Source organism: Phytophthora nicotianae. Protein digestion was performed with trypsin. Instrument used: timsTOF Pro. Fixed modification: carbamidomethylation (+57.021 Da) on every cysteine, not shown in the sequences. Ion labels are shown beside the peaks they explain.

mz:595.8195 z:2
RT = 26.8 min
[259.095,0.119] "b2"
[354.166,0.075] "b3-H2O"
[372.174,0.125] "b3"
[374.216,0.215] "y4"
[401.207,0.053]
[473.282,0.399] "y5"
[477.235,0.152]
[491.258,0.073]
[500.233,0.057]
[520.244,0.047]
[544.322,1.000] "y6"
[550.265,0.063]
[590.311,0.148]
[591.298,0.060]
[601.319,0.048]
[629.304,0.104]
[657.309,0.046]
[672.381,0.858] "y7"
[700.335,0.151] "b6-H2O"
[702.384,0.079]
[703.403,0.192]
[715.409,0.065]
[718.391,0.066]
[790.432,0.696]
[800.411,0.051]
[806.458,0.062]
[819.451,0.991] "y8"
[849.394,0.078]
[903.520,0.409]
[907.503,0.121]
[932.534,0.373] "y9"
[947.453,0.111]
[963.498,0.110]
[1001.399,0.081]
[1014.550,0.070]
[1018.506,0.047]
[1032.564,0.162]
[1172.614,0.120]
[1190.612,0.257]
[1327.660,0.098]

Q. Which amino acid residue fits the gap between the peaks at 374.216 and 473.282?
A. The observed gap, 99.066, agrees with the residue mass of valine (V), 99.068.

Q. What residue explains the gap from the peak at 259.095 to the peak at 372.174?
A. A gap of 113.079 fits leucine or isoleucine (L/I), residue mass 113.084.

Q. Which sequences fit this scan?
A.
- EELFQAVAAGR 90%

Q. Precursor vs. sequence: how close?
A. The expected m/z is 595.8118, making the error +12.8 ppm.